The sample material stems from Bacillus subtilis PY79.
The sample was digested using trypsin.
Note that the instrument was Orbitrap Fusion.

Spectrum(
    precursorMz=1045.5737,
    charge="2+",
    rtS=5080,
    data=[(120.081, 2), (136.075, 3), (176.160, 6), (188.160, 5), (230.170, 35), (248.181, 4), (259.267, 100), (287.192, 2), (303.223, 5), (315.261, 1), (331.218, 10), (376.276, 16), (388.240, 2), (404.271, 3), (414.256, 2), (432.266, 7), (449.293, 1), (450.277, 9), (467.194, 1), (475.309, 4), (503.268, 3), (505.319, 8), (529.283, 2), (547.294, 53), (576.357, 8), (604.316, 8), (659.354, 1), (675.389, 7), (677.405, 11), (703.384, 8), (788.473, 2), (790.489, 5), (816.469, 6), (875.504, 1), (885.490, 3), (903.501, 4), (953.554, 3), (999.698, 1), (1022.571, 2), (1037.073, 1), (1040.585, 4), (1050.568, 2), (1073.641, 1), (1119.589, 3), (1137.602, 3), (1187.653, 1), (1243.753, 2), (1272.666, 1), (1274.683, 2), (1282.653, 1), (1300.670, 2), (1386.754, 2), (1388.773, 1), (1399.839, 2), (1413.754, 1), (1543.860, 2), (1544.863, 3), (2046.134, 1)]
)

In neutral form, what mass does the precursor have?
Applying (m/z − 1.00728) × 2 yields 2089.133 Da.

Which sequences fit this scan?
[TMT6plex]-TTN[Deamidated]GVLSFSYLTAEK[TMT6plex] (secure, 99%)

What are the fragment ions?
376.276 is y(1), 505.319 is y(2), 576.357 is y(3), 677.405 is y(4), 790.489 is y(5), 953.554 is y(6), 1040.585 is y(7), 1187.653 is y(8), 1274.683 is y(9), 1543.860 is y(12), 331.218 is b(1), 432.266 is b(2), 547.294 is b(3), 604.316 is b(4), 703.384 is b(5), 816.469 is b(6), 903.501 is b(7), 1050.568 is b(8), 1137.602 is b(9), 1300.670 is b(10), 1413.754 is b(11), 1022.571 is y(7)-H2O, 414.256 is b(2)-H2O, 529.283 is b(3)-H2O, 885.490 is b(7)-H2O, 1119.589 is b(9)-H2O, 1282.653 is b(10)-H2O, 303.223 is a(1), 404.271 is a(2), 675.389 is a(5), 788.473 is a(6), 875.504 is a(7), 1272.666 is a(10), 1037.073 is prec-NH3^2, 120.081 is immonium F, 136.075 is immonium Y, 230.170 is whole tag, 1544.863 is y(12) M+1

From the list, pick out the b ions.
b1, b2, b3, b4, b5, b6, b7, b8, b9, b10 and b11.